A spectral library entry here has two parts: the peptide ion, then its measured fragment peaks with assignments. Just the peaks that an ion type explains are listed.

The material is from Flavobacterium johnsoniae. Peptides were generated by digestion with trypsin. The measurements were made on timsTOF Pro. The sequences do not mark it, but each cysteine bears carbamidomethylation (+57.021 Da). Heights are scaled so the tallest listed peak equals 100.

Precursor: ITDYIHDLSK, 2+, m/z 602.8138
330.165 11 b3
366.180 4 internal IHD
380.147 7 internal TDY
462.259 8 y4
493.231 11 b4
599.316 55 y5
606.311 8 b5
712.398 33 y6
743.373 5 b6
858.398 8 b7
875.470 22 y7
971.501 11 b8
990.495 68 y8
1091.536 100 y9
1204.625 82 p
Match confidence: very high

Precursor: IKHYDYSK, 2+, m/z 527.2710
379.244 8 b3
406.683 34 y6(2+)
410.705 7 b6(2+)
416.159 17 internal HYD
462.217 4 y7-NH3(2+)
512.227 6 y4
579.218 10 internal HYDY
657.336 14 b5
675.299 30 y5
794.349 12 y6-H2O
812.358 100 y6
940.441 33 y7
1053.539 99 p
Match confidence: very high

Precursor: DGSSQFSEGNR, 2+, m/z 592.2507
260.086 11 b3
329.159 7 y3-NH3
346.183 24 y3
458.159 37 b5-NH3
462.714 7 y8(2+)
475.225 17 y4
497.721 8 y9-NH3(2+)
544.243 12 y5-H2O
562.260 87 y5
622.251 7 b6
709.330 100 y6
820.350 11 y7-NH3
837.389 31 y7
924.415 24 y8
1183.502 44 p
Match confidence: very high